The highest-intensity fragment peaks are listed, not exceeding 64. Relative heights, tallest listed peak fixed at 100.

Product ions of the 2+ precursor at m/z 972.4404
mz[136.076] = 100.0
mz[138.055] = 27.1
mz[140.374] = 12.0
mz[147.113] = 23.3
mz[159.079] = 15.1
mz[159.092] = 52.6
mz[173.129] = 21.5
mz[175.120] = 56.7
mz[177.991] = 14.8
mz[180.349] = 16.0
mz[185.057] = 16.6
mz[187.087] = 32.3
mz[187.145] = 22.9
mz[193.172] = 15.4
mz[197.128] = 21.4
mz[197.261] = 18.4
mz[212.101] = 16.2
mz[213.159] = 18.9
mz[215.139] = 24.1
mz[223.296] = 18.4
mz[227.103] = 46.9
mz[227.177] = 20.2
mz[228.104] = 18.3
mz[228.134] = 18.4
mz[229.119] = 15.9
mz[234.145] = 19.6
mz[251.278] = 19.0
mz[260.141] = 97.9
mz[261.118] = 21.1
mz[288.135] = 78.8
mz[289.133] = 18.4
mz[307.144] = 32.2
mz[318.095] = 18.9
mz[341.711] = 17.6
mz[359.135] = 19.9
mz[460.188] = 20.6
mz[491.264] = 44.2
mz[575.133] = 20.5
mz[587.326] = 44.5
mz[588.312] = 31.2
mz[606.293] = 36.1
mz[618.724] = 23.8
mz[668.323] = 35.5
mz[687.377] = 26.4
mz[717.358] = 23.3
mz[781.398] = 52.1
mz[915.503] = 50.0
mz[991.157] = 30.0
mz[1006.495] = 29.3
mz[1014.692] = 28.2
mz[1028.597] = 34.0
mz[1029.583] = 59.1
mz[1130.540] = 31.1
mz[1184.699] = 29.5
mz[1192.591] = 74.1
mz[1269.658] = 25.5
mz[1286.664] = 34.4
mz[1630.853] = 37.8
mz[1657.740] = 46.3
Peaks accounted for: 136.076 = imm Y, 147.113 = y(1), 159.092 = imm W, 260.141 = a(2), 288.135 = b(2), 289.133 = y(2)-H2O, 307.144 = y(2), 359.135 = WGD internal, 460.188 = b(4), 491.264 = y(4), 606.293 = y(5), 1006.495 = y(9), 1192.591 = y(11)
Candidate: TWGDYESVTDALDALC[Carbamidomethyl]K - confident, 99%
PTMs: carbamidomethylation on C16 | Chemical formula: C84H126N20O31S | Monoisotopic mass: 1942.8619 Da | Precursor error: +2.3 ppm | Matched intensity: 33% | Bonds covered: 8 of 16 | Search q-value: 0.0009 | Measured neutral mass: 1942.866 Da

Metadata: Proteins were cut into peptides with trypsin. The technique used to fragment the peptides was HCD.